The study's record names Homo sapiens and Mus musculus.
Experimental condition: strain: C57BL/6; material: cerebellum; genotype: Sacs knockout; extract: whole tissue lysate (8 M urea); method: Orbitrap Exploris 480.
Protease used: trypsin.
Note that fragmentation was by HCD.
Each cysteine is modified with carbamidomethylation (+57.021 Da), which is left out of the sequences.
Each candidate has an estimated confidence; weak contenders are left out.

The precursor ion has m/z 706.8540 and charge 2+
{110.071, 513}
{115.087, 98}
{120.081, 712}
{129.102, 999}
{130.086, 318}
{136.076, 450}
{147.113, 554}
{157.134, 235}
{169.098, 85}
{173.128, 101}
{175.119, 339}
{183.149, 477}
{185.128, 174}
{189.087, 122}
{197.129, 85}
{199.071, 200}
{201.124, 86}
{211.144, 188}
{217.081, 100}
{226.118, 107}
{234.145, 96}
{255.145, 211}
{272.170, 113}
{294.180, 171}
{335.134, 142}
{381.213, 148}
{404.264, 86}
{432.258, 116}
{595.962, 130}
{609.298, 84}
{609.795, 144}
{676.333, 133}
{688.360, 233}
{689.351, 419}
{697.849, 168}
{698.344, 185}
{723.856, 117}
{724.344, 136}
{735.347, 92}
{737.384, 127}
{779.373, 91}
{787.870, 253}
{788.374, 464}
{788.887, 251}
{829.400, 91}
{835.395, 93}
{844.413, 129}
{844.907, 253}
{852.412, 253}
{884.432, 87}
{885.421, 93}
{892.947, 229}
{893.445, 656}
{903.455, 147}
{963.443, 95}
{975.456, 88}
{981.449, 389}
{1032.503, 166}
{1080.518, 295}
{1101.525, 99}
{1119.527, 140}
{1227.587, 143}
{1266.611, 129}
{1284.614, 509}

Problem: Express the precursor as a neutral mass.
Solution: 1411.693 Da, from (m/z − 1.00728) × 2.

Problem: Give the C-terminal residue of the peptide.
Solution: Lysine [K].

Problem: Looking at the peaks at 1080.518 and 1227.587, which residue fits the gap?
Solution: Gap 147.069: phenylalanine (F), residue mass 147.068.

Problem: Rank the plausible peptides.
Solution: KGFVEDLNESFK (very strong)

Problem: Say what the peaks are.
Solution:
immonium F 120.081
y1-H2O 129.102
y1-NH3 130.086
y1 147.113
b2-NH3 169.098
y2 294.180
y3 381.213
a4 404.264
b4 432.258
b6 676.333
p-H2O++ 697.849
p-NH3++ 698.344
y6 737.384
y7-NH3 835.395
y7 852.412
b8 903.455
y8-H2O 963.443
y8 981.449
b9 1032.503
y9 1080.518
b10-H2O 1101.525
b10 1119.527
y10 1227.587
b11 1266.611
y11 1284.614

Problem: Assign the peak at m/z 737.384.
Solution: Peak at m/z 737.384, assigned y6: the last 6 residues (LNESFK), charge 1+.

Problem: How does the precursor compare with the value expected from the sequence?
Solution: Calculated m/z: 706.8564; error: -3.5 ppm.

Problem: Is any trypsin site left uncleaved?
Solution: Cleavage did not occur after K1; the total is 1.